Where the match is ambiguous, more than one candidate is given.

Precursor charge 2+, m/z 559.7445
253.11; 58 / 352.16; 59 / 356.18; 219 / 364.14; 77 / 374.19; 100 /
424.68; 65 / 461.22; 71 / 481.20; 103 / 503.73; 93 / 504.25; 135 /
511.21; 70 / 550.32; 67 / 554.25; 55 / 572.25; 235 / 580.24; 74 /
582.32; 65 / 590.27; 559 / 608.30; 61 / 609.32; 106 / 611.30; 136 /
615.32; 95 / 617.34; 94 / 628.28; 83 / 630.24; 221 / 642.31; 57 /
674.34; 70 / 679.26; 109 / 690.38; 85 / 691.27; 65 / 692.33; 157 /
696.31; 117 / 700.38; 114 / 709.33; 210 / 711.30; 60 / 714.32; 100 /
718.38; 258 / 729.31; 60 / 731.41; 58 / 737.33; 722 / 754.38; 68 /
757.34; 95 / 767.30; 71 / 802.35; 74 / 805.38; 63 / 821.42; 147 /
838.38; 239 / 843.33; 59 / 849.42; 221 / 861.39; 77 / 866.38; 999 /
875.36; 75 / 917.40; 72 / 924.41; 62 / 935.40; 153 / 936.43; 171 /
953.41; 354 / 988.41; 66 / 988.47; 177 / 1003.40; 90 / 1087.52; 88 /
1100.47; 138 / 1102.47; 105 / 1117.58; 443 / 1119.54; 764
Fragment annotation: [(253.11, "y2"), (356.18, "b3-H2O"), (364.14, "y3-H2O"), (374.19, "b3"), (424.68, "b7-H2O^2"), (461.22, "b4"), (511.21, "y4-H2O"), (572.25, "b5-H2O"), (590.27, "b5"), (709.33, "a6"), (737.33, "b6"), (838.38, "a7"), (866.38, "b7"), (935.40, "b8-H2O"), (953.41, "b8")]
Hits:
1) HVHSEFESF - confident, 99%
Precursor mass error: -7.5 ppm
Protein's organism: Homo sapiens
Residues whose order the peaks leave open: H1-H3

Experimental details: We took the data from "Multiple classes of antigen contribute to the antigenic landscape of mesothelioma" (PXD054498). Material from Homo sapiens was analysed. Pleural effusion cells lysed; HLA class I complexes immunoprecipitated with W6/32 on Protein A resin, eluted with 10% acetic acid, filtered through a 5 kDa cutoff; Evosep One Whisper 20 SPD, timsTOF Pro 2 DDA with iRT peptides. Sample conditions: material: pleural effusion cells; clinical group: epithelioid malignant pleural mesothelioma; extract: HLA class I peptides (W6/32 immunoprecipitation). Measurement was carried out with no protease digestion. The peptides were measured on Bruker Daltonics timsTOF series.